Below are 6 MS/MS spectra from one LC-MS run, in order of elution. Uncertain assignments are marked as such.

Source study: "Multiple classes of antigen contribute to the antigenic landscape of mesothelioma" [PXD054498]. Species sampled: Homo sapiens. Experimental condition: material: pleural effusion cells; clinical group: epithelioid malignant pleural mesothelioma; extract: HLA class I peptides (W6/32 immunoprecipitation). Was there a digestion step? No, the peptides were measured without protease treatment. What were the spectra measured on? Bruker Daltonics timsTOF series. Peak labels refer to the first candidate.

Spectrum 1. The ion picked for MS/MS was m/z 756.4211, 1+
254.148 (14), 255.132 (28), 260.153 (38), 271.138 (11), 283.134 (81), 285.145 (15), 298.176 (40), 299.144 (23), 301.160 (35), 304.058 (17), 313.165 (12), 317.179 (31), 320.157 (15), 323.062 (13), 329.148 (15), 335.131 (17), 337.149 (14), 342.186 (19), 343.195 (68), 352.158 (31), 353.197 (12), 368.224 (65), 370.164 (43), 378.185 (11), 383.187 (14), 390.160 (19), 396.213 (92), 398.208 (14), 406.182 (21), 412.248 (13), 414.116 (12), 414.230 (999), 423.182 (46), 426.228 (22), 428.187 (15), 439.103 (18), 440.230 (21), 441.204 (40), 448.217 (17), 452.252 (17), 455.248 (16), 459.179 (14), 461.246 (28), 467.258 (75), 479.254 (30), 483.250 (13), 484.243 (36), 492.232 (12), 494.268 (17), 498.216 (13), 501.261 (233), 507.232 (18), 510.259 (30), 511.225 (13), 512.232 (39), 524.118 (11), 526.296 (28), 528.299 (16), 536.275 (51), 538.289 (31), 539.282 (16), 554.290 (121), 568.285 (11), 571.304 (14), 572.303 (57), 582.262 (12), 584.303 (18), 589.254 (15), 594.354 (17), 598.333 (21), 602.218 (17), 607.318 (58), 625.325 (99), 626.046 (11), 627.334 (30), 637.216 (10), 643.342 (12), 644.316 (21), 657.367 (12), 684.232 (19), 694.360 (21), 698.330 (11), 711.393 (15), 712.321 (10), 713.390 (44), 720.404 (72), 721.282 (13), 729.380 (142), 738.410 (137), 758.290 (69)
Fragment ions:
- 260.153: y3+
- 283.134: internal-PGGA
- 317.179: y4+
- 343.195: b4+
- 414.230: y5+
- 479.254: b6-H2O+
- 483.250: y6-H2O+
- 501.261: y6+
- 526.296: a7+
- 536.275: b7-H2O+
- 554.290: b7+
- 572.303: y7+
- 607.318: b8-H2O+
- 625.325: b8+
- 643.342: y8+
- 738.410: parent-H2O+
Best match: LAASPGGAL (confidence 0.98)
Modified residues: none
Organism: Homo sapiens
Residues the ladder does not order: none

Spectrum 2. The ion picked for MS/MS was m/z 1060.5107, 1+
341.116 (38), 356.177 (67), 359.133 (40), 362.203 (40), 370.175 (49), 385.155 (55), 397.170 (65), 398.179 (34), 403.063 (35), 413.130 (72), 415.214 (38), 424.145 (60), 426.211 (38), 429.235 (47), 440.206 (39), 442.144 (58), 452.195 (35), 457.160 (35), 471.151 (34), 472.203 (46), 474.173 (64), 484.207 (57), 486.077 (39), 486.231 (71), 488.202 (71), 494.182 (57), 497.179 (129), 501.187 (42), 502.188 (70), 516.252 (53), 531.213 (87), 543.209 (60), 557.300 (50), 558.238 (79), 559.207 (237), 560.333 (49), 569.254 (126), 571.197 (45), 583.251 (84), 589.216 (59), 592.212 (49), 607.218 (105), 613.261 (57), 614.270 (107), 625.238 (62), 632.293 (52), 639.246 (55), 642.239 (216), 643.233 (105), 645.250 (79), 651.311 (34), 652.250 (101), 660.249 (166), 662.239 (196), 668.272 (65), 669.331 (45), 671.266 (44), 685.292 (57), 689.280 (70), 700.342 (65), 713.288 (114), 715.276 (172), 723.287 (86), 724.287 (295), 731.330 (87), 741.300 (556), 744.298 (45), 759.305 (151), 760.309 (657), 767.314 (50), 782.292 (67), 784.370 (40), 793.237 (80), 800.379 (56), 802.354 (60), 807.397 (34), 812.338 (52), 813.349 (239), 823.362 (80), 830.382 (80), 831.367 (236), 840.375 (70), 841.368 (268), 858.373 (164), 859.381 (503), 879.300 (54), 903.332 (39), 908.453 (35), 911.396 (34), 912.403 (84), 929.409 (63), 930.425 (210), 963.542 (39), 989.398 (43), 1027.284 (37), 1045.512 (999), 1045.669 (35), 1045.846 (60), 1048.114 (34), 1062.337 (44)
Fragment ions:
- 502.188: b5+
- 559.207: b6+
- 642.239: b7-H2O+
- 643.233: b7-H2O+ isotope
- 660.249: b7+
- 741.300: b8-H2O+
- 759.305: b8+
- 830.382: a9+
- 840.375: b9-H2O+
- 858.373: b9+
- 911.396: b10-H2O+
- 929.409: b10+
Best match: AEGDEGTVVAL (confidence 0.95)
Modified residues: none
Organism: Homo sapiens
Residues the ladder does not order: A1-E5

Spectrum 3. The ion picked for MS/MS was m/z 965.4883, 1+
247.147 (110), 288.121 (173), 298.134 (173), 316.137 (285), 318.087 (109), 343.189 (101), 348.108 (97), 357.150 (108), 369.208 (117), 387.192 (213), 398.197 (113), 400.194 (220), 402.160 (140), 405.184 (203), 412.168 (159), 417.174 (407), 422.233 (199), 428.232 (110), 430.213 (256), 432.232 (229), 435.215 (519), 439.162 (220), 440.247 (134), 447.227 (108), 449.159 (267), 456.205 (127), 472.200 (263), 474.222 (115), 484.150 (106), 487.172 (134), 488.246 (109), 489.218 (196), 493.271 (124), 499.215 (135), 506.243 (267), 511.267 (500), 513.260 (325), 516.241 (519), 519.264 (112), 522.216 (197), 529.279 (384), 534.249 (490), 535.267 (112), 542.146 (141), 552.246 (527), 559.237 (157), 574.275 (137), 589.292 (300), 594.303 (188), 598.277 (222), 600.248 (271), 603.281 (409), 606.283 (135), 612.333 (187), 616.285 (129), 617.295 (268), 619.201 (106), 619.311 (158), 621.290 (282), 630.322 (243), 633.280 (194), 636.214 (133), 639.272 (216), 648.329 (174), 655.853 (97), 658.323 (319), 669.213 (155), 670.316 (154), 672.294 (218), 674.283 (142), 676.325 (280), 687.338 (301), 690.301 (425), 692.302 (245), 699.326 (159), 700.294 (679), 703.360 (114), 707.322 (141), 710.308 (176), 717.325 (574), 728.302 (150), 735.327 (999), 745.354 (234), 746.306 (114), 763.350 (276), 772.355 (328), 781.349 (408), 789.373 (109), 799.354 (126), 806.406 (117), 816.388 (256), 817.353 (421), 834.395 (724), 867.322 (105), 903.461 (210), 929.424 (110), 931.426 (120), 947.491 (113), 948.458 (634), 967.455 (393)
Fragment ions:
- 432.232: y5+
- 447.227: b4+
- 516.241: b5-H2O+
- 519.264: y6+
- 534.249: b5+
- 603.281: b6-H2O+
- 621.290: b6+
- 648.329: y7-H2O+
- 674.283: b7-H2O+
- 692.302: b7+
- 745.354: b8-H2O+
- 763.350: b8+
- 816.388: b9-H2O+
- 834.395: b9+
- 947.491: parent-H2O+
- 948.458: parent-NH3+
Best match: TTPFSSAAAL (confidence 0.95)
Modified residues: none
Organism: Homo sapiens
Residues the ladder does not order: T1-F4

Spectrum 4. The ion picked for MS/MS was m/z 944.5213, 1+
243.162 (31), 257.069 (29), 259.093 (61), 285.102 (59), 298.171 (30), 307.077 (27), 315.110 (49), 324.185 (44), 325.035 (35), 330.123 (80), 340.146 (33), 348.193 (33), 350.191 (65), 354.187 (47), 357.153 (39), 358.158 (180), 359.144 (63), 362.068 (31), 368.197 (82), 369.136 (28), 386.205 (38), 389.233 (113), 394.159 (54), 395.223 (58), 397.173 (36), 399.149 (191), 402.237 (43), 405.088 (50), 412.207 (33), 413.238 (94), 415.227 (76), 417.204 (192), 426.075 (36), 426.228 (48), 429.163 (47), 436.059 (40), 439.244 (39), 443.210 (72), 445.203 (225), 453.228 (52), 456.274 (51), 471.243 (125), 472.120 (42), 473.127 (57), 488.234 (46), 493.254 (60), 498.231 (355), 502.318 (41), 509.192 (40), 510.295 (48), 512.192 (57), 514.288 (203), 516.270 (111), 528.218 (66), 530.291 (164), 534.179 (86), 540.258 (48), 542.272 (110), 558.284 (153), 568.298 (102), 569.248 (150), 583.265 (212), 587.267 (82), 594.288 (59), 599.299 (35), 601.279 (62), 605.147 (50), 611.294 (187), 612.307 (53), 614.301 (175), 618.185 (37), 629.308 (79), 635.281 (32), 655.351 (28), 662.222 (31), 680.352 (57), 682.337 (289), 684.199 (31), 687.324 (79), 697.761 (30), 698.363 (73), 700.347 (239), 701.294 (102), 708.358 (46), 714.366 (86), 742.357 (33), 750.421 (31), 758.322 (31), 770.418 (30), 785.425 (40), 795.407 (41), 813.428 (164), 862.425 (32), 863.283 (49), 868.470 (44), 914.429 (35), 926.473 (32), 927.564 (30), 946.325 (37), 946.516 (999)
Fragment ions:
- 259.093: b2+
- 358.158: b3+
- 453.228: b4-H2O+
- 456.274: y5-H2O+
- 471.243: b4+
- 514.288: a5+
- 542.272: b5+
- 611.294: b6-H2O+
- 612.307: b6-H2O+ isotope
- 629.308: b6+
- 682.337: b7-H2O+
- 700.347: b7+
- 785.425: a8+
- 813.428: b8+
Best match: EEVIASAIL (confidence 0.95)
Modified residues: none
Organism: Homo sapiens
Residues the ladder does not order: none

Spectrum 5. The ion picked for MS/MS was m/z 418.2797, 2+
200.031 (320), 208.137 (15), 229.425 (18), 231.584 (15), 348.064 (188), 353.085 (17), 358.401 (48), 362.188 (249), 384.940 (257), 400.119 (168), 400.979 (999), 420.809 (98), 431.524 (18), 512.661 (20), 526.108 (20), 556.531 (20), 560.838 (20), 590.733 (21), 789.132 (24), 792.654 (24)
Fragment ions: none
Best match: unknown

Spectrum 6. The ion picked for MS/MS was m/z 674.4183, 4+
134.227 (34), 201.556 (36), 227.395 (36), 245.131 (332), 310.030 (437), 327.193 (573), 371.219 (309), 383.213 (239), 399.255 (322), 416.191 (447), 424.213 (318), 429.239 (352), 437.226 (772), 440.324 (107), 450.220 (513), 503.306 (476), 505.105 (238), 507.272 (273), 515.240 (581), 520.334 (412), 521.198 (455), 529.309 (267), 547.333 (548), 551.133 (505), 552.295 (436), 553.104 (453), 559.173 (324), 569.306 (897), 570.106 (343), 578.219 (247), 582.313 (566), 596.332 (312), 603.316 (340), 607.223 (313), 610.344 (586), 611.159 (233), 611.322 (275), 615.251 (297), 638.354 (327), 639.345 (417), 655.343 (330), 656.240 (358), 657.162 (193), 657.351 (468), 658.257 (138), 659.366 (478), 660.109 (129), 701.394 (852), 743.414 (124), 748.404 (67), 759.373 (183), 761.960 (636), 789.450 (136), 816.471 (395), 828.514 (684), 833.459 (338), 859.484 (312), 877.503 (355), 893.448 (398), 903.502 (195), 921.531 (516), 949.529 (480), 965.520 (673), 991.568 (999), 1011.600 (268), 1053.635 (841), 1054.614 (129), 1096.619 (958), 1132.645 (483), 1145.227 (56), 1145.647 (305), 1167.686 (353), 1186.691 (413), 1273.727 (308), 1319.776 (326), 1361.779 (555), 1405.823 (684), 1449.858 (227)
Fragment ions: none
Best match: none found